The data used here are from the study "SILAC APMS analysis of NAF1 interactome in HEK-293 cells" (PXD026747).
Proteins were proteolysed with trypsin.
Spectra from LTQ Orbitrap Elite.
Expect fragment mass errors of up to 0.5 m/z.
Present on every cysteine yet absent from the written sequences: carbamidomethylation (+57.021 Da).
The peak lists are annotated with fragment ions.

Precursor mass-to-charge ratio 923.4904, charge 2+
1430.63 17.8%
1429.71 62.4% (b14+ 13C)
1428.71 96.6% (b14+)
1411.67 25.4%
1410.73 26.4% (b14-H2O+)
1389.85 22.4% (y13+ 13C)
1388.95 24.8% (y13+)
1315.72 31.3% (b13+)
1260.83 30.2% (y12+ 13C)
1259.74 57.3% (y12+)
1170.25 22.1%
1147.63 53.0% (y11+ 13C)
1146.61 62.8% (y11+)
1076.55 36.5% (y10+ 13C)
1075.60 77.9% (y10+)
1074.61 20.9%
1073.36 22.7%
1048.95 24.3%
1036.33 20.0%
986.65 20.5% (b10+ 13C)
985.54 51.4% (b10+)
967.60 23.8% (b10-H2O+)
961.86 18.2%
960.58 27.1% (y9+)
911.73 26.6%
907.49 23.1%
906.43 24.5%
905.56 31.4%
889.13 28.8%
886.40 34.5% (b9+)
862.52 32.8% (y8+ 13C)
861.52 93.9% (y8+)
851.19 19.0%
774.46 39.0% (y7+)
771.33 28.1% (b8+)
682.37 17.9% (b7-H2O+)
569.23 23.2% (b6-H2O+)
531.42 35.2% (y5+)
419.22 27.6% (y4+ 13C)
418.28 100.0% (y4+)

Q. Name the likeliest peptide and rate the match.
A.
1) SEGALELADVSNELPGLK[Label:2H(4)]	confident, 99%

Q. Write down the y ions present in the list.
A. y4, y5, y7, y8, y9, y10, y11, y12 and y13.

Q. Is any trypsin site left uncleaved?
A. There are none.